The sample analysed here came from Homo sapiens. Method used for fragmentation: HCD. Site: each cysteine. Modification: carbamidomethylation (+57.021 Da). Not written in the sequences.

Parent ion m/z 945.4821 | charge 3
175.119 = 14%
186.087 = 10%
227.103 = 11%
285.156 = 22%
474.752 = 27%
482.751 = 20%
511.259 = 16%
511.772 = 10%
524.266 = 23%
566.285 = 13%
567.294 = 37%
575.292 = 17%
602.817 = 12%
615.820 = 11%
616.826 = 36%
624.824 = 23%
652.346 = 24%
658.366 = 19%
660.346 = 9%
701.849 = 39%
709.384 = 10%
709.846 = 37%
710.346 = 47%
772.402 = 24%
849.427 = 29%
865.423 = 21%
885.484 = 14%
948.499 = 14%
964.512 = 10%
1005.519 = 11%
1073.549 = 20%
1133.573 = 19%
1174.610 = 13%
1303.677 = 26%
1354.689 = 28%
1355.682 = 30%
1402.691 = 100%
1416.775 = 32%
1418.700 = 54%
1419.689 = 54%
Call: MAHIAPEVVGQVAIPM[Oxidation]TGMINGNQAIR
Confidence: 0.99
Modified residues: oxidation on M16 | Elemental formula: C121H204N36O36S3 | Calculated monoisotopic mass: 2833.4401 Da | Bond coverage: 14 of 26 | Source protein: Bcl-2-like protein 15 (BCL2L15, Q5TBC7) | Location: 123-149 | Protein's organism: Homo sapiens | Observed mass: 2833.424 Da
Annotated peaks: y(1) (175.119); internal-GQ (186.087); internal-PE (227.103); internal-VGQ (285.156); b(9) 2+ (474.752); b(5) (524.266); b(11) 2+ (567.294); b(12) 2+ (616.826); b(13) 2+ (652.346); y(6) (658.366); y(13) 2+ (709.846); y(13) 2+ M+1 (710.346); y(7) (772.402); b(8) (849.427); y(8) (885.484); b(9) (948.499); b(10) (1005.519); y(10) (1073.549); b(11) (1133.573); y(11) (1174.610); b(13) (1303.677); y(13)-CH4SO (1354.689); y(13)-CH4SO M+1 (1355.682); b(14) (1416.775); y(13) (1418.700)